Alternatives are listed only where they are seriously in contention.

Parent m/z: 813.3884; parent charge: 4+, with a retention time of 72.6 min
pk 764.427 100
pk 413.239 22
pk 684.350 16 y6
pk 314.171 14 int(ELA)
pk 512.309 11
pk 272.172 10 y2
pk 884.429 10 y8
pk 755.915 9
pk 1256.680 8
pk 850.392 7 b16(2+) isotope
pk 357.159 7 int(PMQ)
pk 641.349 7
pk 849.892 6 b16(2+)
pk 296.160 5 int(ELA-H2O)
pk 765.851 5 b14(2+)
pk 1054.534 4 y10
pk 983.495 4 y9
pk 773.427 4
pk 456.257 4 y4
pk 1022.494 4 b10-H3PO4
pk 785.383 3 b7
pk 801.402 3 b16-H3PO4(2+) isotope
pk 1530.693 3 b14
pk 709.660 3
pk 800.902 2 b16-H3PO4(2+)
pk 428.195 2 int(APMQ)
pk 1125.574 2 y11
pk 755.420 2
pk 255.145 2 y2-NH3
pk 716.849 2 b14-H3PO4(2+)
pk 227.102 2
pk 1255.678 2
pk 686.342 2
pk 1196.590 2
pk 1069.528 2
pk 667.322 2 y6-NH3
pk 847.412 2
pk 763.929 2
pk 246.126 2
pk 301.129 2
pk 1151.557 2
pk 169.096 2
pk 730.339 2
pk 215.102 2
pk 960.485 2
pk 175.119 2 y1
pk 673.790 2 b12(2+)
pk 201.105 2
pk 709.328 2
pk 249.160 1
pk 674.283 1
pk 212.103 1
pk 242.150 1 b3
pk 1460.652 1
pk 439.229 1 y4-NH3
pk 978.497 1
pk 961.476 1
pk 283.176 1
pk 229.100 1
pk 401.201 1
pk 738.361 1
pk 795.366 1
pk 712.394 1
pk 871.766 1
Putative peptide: LGAEEERPGT[+79.9663]PELAPAPMQAAAVAEPMPSPR
How sure: confident
Mods: phosphorylation on T10
Formula: C136H221N38O48PS2
Calculated mass: 3249.5200 Da
Explained intensity: 37%
Cleavages seen: 13 of 30
Source protein: SH3 and multiple ankyrin repeat domains protein 3 (Shank3, Q4ACU6)
Residues: 1225-1255
Taxon: Mus musculus
Residues the ladder does not order: L1-A3, E4-R7, P8-E12, L13-A14, P15-A16, P17-A20, A24-E25, P26-M27, P28-S29

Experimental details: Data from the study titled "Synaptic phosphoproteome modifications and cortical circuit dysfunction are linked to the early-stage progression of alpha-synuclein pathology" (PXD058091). Material from Mus musculus was analysed. Recorded for this sample: strain: C57; material: sensorimotor cortex homogenate; treatment: alpha-synuclein preformed fibrils; time: 3 months post-injection; extract: phosphopeptide enrichment (PolyMAC). Digestion was done with trypsin. Tandem mass spectra were obtained on Orbitrap Fusion Lumos by means of HCD fragmentation.